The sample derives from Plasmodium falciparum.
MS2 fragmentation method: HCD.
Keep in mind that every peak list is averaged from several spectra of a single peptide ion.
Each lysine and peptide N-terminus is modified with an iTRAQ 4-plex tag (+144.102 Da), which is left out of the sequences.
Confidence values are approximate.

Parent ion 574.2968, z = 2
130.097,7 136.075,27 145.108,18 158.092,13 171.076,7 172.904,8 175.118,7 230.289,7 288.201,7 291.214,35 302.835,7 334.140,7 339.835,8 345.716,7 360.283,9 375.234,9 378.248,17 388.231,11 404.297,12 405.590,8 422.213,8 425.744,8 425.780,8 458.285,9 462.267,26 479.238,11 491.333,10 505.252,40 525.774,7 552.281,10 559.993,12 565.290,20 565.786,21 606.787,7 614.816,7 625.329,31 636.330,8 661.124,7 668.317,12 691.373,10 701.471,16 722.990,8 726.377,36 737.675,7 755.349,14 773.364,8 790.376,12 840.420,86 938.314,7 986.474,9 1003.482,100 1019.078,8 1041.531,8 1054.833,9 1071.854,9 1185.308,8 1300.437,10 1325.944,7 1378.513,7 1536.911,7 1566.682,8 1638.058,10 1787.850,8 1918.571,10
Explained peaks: y1 175.118; y3 375.234; y4 462.267; y5 625.329; y6 726.377; y7 840.420; b2 422.213; b5 773.364; y1-NH3 158.092; b3-H2O 505.252; b4-H2O 668.317; b5-H2O 755.349; prec-H2O 2+ 565.290; prec-NH3 2+ 565.786; Imm-Y 136.075; whole tag 145.108
Suggested sequence: YNTYSISR, very high, 99%
Mods: only the fixed ones | Elemental formula: C48[13C]3H78N13[15N]O16 | Calculated mass: 1146.5791 Da | Share of listed intensity explained: 41% | Cleavages seen: 6 of 7 | Order not fixed by the main ion series: I6-S7